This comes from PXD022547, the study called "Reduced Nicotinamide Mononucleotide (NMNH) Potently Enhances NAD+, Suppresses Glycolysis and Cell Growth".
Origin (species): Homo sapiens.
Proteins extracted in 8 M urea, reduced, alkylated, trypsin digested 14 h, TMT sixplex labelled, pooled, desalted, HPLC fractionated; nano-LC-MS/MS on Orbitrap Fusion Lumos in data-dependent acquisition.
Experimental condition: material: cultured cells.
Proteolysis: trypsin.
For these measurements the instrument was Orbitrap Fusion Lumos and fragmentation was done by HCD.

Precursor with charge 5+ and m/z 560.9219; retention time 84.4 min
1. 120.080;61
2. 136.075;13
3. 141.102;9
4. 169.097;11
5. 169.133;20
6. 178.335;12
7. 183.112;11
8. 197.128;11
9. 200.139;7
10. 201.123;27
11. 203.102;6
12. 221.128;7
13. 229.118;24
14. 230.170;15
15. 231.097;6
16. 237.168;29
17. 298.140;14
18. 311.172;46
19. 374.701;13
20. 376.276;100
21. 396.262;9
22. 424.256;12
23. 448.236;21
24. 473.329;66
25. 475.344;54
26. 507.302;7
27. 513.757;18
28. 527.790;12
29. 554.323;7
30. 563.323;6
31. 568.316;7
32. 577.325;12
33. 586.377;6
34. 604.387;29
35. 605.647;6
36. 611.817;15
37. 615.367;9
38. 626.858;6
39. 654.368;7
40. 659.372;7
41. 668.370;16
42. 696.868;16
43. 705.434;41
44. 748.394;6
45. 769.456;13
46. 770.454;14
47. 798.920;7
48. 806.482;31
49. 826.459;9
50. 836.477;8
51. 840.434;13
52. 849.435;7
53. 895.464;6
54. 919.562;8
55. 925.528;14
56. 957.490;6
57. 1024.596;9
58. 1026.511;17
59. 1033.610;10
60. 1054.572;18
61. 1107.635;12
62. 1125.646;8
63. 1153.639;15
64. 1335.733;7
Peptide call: VETGILRPGMVVTFAPVNITTEVK[+229.1629]
Posterior probability: 99%
Modified residues: a TMT 6/10/11-plex tag on K24
Calculated monoisotopic mass: 2799.5771 Da
Bonds covered: 13 of 23
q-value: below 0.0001
Protein's organism: Homo sapiens
Measured neutral mass: 2799.573 Da
Residues whose order the peaks leave open: V1-E2, T3-R7, P8-M10, T13-A15, P16-V17
Marked peaks: 376.276 is y1, 475.344 is y2, 604.387 is y3, 705.434 is y4, 806.482 is y5, 919.562 is y6, 1033.610 is y7, 615.367 is y9++, 229.118 is b2, 769.456 is b7, 1054.572 is b10, 527.790 is b10++, 1153.639 is b11, 577.325 is b11++, 626.858 is b12++, 586.377 is y3-H2O, 568.316 is b11-H2O++, 668.370 is b13-H2O++, 201.123 is a2, 1125.646 is a11, 141.102 is internal-AP-CO, 169.097 is internal-AP, 169.133 is internal-PV-CO, 197.128 is internal-PV, 203.102 is internal-TT, 231.097 is internal-ET, 311.172 is internal-PVN, 424.256 is internal-PVNI, 120.080 is imm. F, 230.170 is whole tag